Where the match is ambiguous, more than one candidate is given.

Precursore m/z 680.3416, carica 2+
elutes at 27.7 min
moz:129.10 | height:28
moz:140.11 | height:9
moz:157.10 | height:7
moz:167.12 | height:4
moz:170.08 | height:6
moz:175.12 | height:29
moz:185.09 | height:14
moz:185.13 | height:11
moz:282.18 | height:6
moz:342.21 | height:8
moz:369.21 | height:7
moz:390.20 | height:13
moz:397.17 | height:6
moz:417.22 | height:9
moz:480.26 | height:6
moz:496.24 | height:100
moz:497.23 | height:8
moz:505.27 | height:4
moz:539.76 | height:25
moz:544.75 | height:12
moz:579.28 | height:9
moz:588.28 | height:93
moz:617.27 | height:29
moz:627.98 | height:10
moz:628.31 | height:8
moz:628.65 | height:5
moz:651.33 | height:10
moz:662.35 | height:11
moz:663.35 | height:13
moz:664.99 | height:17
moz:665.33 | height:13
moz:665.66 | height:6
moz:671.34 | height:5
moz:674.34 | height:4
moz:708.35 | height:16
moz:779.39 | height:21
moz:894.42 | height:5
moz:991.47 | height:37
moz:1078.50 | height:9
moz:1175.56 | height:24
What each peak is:
* 175.12 = y1 +R
* 417.22 = y4 +GQG
* 651.33 = y6 +PH
* 708.35 = y7 +G
* 779.39 = y8 +A
* 390.20 = y8^2
* 894.42 = y9 +D
* 991.47 = y10 +P
* 496.24 = y10^2
* 1078.50 = y11 +S
* 539.76 = y11^2
* 1175.56 = y12 +P
* 588.28 = y12^2
* 282.18 = b2 +K(prop)P
* 369.21 = b3 +S
* 579.28 = y12-H2O^2
* 671.34 = p-H2O^2
* 157.10 = int PS-CO
* 185.09 = int PS
* 397.17 = int PSPD
Interpretation: K(prop)PSPDAGPHGQGR
Chance of being right: 75%
Alternative assignments: (prop)-KPSPDAGPHGQGR - 15%
The peaks do not settle the modification site.
Source protein: Reticulocalbin-3 (RCN3, Q96D15); Residues: 21-33; Species: Homo sapiens

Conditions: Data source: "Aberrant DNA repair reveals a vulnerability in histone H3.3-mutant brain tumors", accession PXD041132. The sample was sourced from Homo sapiens. Proteolysis: trypsin. Measured on Q Exactive HF (HCD).